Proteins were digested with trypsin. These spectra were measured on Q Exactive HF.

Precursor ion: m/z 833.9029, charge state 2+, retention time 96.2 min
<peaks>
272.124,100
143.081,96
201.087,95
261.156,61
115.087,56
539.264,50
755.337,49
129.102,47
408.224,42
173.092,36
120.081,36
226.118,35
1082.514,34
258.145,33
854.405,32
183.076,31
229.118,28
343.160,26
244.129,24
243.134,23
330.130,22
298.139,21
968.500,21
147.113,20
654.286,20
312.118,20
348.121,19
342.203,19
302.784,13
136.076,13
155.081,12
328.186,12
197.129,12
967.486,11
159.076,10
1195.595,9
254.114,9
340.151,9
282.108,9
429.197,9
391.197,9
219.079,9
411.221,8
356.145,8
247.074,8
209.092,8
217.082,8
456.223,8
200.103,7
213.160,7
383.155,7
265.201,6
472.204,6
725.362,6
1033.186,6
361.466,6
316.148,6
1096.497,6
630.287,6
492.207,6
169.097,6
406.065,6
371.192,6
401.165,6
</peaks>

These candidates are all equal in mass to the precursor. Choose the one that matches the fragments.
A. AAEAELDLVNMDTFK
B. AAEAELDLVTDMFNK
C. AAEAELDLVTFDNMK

B fits best.

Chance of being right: 99%
Annotated peaks: 115.087 [a2], 120.081 [Imm-F], 129.102 [y1-H2O], 143.081 [b2], 147.113 [y1], 173.092 [int(AE-CO)], 183.076 [int(AE-H2O)], 201.087 [int(AE)], 213.160 [int(LV)], 217.082 [int(TD)], 219.079 [int(DM-CO)], 229.118 [int(LD)], 243.134 [int(EL)], 244.129 [a3], 247.074 [int(DM)], 254.114 [b3-H2O], 261.156 [y2], 272.124 [b3], 298.139 [int(VTD-H2O)], 312.118 [int(EAE-H2O)], 316.148 [int(VTD)], 328.186 [int(DLV)], 330.130 [int(EAE)], 342.203 [int(LDL)], 343.160 [b4], 348.121 [int(TDM)], 391.197 [y3-NH3], 401.165 [int(AEAE)], 408.224 [y3], 429.197 [int(AELD)], 472.204 [b5], 539.264 [y4], 654.286 [y5], 755.337 [y6], 854.405 [y7], 967.486 [y8], 1082.514 [y9], 1195.595 [y10]